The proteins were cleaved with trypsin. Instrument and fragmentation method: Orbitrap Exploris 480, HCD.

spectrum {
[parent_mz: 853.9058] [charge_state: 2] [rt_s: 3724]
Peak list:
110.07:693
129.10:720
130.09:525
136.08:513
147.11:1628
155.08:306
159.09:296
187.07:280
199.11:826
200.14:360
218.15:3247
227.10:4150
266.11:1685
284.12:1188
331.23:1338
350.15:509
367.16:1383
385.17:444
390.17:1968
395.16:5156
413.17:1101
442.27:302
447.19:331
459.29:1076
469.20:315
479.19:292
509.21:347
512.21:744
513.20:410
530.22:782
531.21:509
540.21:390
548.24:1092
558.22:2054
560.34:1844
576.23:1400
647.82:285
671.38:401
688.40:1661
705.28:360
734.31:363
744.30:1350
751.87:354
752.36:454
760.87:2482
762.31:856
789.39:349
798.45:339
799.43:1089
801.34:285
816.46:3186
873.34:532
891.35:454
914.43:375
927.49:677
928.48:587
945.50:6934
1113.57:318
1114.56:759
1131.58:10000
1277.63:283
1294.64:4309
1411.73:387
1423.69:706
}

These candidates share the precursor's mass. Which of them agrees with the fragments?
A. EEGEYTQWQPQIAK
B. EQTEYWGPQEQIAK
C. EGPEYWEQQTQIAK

Candidate C, EGPEYWEQQTQIAK.

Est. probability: 99%
Identified fragments:
129.10 → y1-H2O
130.09 → y1-NH3
136.08 → Y immonium
147.11 → y1
155.08 → internal GP
159.09 → W immonium
187.07 → b2
199.11 → internal PE-CO
200.14 → y2-H2O
218.15 → y2
227.10 → internal PE
266.11 → b3-H2O
284.12 → b3
331.23 → y3
385.17 → a4
390.17 → internal PEY
395.16 → b4-H2O
413.17 → b4
442.27 → y4-NH3
447.19 → internal GPEY
459.29 → y4
479.19 → internal EYW
548.24 → a5
558.22 → b5-H2O
560.34 → y5
576.23 → b5
647.82 → y10^2
671.38 → y6-NH3
688.40 → y6
705.28 → internal PEYWE
734.31 → a6
744.30 → b6-H2O
751.87 → y12-H2O^2
752.36 → y12-NH3^2
760.87 → y12^2
762.31 → b6
789.39 → y13^2
798.45 → y7-H2O
799.43 → y7-NH3
816.46 → y7
873.34 → b7-H2O
891.35 → b7
927.49 → y8-H2O
928.48 → y8-NH3
945.50 → y8
1113.57 → y9-H2O
1114.56 → y9-NH3
1131.58 → y9
1294.64 → y10
1423.69 → y11